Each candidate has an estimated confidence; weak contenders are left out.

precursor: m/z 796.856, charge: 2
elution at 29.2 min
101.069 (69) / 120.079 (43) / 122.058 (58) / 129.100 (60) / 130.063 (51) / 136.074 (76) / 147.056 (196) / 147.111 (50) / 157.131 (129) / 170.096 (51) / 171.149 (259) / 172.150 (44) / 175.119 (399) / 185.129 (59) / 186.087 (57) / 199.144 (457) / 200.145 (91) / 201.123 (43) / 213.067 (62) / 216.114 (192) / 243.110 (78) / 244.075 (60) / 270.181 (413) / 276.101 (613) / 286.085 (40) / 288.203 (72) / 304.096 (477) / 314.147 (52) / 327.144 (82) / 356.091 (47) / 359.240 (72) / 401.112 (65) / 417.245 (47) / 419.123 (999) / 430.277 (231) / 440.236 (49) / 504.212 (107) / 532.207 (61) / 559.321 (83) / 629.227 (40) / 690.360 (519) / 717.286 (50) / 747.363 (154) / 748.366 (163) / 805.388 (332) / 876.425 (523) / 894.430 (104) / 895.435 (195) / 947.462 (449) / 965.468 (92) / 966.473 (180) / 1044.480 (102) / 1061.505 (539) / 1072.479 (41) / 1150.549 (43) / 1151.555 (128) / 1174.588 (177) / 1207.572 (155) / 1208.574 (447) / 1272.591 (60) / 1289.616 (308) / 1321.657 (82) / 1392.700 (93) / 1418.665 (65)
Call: (+43.01)-MEDLNAADMEAAIR [65%]
Precursor neutral mass: 1591.697 Da
Fragment assignments: 419.12 (b3) | 276.10 (a2) | 1061.51 (y10) | 876.43 (y8) | 690.36 (y6) | 304.10 (b2) | 947.46 (y9) | 175.12 (y1) | 805.39 (y7) | 1289.62 (y12) | 430.28 (y4) | 147.06 (a1) | 1174.59 (y11) | 504.21 (a4) | 1044.48 (y10-NH3) | 559.32 (y5) | 288.20 (y2) | 359.24 (y3) | 401.11 (b3-H2O) | 1418.67 (y13) | 532.21 (b4) | 1272.59 (y12-NH3) | 185.13 (internal-AI) | 186.09 (internal-NA) | 717.29 (b6) | 629.23 (b5-NH3) | 286.09 (b2-H2O)

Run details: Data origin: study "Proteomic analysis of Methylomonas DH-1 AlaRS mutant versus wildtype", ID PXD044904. The sample material stems from Methylomonas sp. Experimental condition: strain: DH-1; material: cells; medium: nitrate mineral salts medium with 20% methane. The peptides come from proteins digested with trypsin. Instrument: Q Exactive Plus; fragmentation: HCD.